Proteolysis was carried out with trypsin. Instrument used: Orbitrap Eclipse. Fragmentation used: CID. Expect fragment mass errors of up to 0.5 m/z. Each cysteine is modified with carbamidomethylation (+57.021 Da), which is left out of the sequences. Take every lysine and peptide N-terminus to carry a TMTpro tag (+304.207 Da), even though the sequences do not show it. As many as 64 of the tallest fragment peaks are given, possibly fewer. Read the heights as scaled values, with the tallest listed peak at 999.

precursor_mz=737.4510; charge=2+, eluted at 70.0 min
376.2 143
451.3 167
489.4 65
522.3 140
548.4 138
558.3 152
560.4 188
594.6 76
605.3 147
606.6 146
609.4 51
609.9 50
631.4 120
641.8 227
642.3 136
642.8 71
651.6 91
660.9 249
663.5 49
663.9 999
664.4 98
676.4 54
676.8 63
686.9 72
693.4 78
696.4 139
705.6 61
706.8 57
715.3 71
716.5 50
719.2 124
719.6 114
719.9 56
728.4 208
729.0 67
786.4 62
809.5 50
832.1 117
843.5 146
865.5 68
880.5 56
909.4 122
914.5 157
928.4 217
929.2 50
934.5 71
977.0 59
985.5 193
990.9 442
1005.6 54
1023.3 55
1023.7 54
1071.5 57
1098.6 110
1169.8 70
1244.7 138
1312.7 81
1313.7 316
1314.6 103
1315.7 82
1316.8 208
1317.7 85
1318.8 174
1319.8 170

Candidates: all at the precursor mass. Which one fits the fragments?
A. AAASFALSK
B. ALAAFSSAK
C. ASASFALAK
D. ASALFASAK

B = ALAAFSSAK.

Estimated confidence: 99%
Marked peaks:
728.4 → precursor-H2O^2+
985.5 → y7
560.4 → b3
451.3 → y1
914.5 → y6
843.5 → y5
376.2 → b1
522.3 → y2
696.4 → y4
631.4 → b4
1098.6 → y8
934.5 → b7-H2O
865.5 → b6
489.4 → b2
1023.7 → b8
1005.6 → b8-H2O
609.4 → y3